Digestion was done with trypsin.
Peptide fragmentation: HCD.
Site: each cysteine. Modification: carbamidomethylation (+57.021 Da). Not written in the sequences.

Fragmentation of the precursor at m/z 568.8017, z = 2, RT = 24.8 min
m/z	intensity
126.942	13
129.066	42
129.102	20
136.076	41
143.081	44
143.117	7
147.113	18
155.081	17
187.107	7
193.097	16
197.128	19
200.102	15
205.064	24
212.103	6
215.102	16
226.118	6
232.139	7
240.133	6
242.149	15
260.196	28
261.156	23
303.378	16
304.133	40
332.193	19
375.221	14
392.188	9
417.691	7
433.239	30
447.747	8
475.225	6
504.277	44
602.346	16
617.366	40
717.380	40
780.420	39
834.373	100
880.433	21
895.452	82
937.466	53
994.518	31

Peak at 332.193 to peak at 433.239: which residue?
Taking the difference yields 101.046, in agreement with threonine (T), residue mass 101.048.

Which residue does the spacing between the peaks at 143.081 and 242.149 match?
The gap amounts to 99.068; the matching residue is valine (V) at residue mass 99.068.

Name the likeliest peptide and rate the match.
{"AAVDYLATANK": "99%"}

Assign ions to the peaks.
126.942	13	?
129.066	42	?
129.102	20	y1-H2O
136.076	41	imm Y
143.081	44	b2
143.117	7	?
147.113	18	y1
155.081	17	?
187.107	7	int VD-CO
193.097	16	?
197.128	19	?
200.102	15	?
205.064	24	?
212.103	6	?
215.102	16	int VD
226.118	6	?
232.139	7	?
240.133	6	?
242.149	15	b3
260.196	28	?
261.156	23	y2
303.378	16	?
304.133	40	?
332.193	19	y3
375.221	14	?
392.188	9	?
417.691	7	?
433.239	30	y4
447.747	8	?
475.225	6	?
504.277	44	y5
602.346	16	?
617.366	40	y6
717.380	40	?
780.420	39	y7
834.373	100	?
880.433	21	?
895.452	82	y8
937.466	53	?
994.518	31	y9